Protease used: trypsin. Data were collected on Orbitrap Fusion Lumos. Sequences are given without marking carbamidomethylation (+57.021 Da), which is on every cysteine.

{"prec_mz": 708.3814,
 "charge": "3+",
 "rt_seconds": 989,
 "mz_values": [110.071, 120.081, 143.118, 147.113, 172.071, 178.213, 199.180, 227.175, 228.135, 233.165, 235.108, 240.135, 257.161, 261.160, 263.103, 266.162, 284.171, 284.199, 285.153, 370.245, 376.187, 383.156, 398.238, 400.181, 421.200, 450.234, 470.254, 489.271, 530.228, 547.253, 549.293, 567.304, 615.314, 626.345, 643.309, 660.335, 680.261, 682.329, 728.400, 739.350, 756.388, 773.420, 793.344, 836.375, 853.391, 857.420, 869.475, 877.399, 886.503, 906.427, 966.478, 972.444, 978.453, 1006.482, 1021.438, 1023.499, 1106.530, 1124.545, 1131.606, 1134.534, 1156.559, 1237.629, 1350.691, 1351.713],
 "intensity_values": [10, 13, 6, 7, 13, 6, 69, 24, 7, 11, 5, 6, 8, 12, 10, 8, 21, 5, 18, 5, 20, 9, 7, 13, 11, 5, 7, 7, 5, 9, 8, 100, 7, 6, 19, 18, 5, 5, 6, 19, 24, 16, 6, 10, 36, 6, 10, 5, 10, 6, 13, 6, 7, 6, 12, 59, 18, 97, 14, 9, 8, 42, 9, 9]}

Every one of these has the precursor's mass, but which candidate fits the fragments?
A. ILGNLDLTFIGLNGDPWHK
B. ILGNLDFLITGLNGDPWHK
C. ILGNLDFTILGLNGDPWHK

Option B. Matches (b and y ions) = 13 for A, 17 for B and 15 for C.

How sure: 99%
Marked peaks:
110.071  immonium H
120.081  immonium F
147.113  y1+
172.071  int GN
199.180  a2+
227.175  b2+
228.135  int NL
233.165  int FL-CO
235.108  int DF-CO
261.160  int FL
263.103  int DF
266.162  y2-H2O+
284.171  y2+
284.199  b3+
285.153  int LGN
370.245  a4+
376.187  int LDF
398.238  b4+
400.181  int GNLD
421.200  int PWH
470.254  y3+
489.271  int LDFL
549.293  y4-H2O+
567.304  y4+
626.345  b6+
682.329  y5+
739.350  y6+
756.388  b7-NH3+
773.420  b7+
836.375  y7-NH3+
853.391  y7+
869.475  b8-NH3+
886.503  b8+
966.478  y8+
1006.482  y9-NH3+
1023.499  y9+
1106.530  y10-H2O+
1124.545  y10+
1237.629  y11+